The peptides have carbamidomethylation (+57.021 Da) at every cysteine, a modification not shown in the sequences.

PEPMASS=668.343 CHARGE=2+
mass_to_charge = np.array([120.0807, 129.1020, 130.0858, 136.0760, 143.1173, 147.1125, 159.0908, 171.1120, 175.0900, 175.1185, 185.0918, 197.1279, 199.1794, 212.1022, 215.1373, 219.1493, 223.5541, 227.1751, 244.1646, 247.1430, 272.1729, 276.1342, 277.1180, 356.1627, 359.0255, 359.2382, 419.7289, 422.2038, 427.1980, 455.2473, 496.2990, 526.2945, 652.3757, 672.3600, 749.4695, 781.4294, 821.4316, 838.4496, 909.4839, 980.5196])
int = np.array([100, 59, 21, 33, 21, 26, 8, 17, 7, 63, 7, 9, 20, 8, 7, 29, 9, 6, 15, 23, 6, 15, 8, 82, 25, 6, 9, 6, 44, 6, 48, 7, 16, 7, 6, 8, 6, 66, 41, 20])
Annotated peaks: 175.1185 is y1; 359.2382 is y3; 496.2990 is y4; 781.4294 is y7; 838.4496 is y8; 419.7289 is y8++; 909.4839 is y9; 455.2473 is y9++; 980.5196 is y10; 356.1627 is b3; 427.1980 is b4; 821.4316 is y8-NH3; 197.1279 is a2; 143.1173 is GL-CO internal; 171.1120 is GL internal
Sequence: (pyro)-QIMAAGLGDHLAR (confidence 99%)
Elemental formula: C57H94N18O17S
Theoretical neutral mass: 1334.6765 Da
Bonds covered: 7 of 12
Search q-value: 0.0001

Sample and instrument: Species: Mus musculus. Conditions of this sample: material: male germ cells; fraction: fraction 3. Digested with trypsin. For these measurements the instrument was Q Exactive HF and fragmentation was done by HCD.